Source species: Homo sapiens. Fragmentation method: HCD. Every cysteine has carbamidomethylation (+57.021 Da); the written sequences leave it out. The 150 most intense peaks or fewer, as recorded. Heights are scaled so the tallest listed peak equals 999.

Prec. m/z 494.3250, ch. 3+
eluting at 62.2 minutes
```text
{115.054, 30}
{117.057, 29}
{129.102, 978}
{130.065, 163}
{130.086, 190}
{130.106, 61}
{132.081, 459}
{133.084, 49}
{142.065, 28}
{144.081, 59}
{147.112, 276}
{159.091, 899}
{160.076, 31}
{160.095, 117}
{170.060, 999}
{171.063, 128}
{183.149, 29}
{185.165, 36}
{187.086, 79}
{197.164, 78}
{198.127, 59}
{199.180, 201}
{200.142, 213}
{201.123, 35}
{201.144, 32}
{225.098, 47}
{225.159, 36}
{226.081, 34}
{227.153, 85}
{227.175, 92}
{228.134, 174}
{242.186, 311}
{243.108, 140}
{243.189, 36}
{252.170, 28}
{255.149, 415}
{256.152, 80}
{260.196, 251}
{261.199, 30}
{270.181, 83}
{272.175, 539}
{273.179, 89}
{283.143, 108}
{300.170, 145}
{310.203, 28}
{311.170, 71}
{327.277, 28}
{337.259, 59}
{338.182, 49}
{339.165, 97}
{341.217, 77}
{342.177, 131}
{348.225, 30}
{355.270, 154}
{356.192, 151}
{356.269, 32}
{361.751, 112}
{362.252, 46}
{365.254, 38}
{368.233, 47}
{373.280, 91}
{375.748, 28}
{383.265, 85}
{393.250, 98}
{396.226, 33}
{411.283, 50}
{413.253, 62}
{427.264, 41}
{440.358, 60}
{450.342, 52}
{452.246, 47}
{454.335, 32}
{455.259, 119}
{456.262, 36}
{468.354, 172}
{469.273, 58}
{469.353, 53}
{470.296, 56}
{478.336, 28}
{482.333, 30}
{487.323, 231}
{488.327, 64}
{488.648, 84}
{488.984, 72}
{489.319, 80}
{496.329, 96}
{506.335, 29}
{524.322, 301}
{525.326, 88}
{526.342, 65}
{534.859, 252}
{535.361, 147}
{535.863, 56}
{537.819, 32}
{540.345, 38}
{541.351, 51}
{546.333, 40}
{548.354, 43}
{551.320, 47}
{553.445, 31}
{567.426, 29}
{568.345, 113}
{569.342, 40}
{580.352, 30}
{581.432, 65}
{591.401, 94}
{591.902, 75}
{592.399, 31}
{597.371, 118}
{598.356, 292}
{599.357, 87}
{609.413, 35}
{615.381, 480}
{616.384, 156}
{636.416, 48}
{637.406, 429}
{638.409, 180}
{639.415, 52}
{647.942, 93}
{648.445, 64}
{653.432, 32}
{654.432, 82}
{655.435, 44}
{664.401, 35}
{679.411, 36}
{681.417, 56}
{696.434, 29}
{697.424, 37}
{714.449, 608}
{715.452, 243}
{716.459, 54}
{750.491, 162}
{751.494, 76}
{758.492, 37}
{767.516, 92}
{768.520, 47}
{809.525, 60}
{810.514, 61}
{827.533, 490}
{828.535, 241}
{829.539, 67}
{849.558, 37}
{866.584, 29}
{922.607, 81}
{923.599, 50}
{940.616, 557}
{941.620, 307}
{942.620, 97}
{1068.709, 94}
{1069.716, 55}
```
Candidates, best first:
#1 (ac)-TRLKLLVQNILK: 0.99
Chemical formula: C68H125N19O17; Theoretical neutral mass: 1479.9501 Da; Precursor error: +2.1 ppm; Share of listed intensity explained: 59%; Backbone bonds with an ion: 10 of 11; From protein: Ephexin-1 (NGEF, Q8N5V2); Location: 417-428; Taxon: Homo sapiens; Precursor neutral mass: 1479.953 Da; Residues the ladder does not order: T1-R2
Matched peaks:
129.10,y1-H2O
130.09,y1-NH3
130.11,y1-H2O isotope
147.11,y1
199.18,internal LL-CO
227.18,internal LL
228.13,internal VQ
242.19,y2-H2O
243.11,internal QN
243.19,y2-H2O isotope
260.20,y2
261.20,y2 isotope
300.17,b2
341.22,internal LVQ
342.18,internal VQN
355.27,y3-H2O
356.19,internal QNI
373.28,y3
375.75,b6-NH3²⁺
396.23,b3-NH3
413.25,b3
454.34,internal KLLV
455.26,internal LVQN
456.26,internal LVQN isotope
468.35,internal LKLL
469.27,internal QNIL
469.35,internal LKLL isotope
470.30,y4-NH3
487.32,y4
488.33,y4 isotope
488.65,p-NH3³⁺
488.98,p-NH3³⁺ isotope
489.32,p-NH3³⁺ 2nd isotope
524.32,b4-NH3
525.33,b4-NH3 isotope
526.34,y9-NH3²⁺
534.86,y9²⁺
535.36,y9²⁺ isotope
535.86,y9²⁺ 2nd isotope
546.33,b9-NH3²⁺
591.40,y10²⁺
591.90,y10²⁺ isotope
592.40,y10²⁺ 2nd isotope
598.36,y5-NH3
599.36,y5-NH3 isotope
615.38,y5
616.38,y5 isotope
636.42,b5-H2O
637.41,b5-NH3
638.41,b5-NH3 isotope
639.42,b5-NH3 2nd isotope
654.43,b5
655.44,b5 isotope
697.42,y6-NH3
714.45,y6
715.45,y6 isotope
716.46,y6 2nd isotope
750.49,b6-NH3
751.49,b6-NH3 isotope
767.52,b6
768.52,b6 isotope
810.51,y7-NH3
827.53,y7
828.54,y7 isotope
829.54,y7 2nd isotope
849.56,b7-NH3
866.58,b7
940.62,y8
941.62,y8 isotope
942.62,y8 2nd isotope
1068.71,y9
1069.72,y9 isotope